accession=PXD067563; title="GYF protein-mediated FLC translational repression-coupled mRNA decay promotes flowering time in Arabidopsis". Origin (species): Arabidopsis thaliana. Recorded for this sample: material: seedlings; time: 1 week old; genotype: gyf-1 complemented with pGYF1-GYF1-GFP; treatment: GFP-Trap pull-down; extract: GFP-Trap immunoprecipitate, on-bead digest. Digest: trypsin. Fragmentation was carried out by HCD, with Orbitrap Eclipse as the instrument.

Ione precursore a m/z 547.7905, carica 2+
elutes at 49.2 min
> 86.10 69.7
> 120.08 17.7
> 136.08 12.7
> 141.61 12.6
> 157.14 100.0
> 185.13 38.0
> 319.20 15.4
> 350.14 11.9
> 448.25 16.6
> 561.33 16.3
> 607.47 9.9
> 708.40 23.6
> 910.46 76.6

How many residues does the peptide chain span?
Length: 10 residues.

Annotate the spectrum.
86.10 = immonium L/I, 120.08 = immonium F, 157.14 = a2, 185.13 = b2, 319.20 = y3, 448.25 = y4, 561.33 = y5, 708.40 = y6, 910.46 = y8

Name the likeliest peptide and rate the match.
ALSDFIEATK [99%]

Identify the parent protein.
UDP-glycosyltransferase 75B1 (UGT75B1, Q9LR44), residues 92 to 101; number of other genes with the same peptide: 2.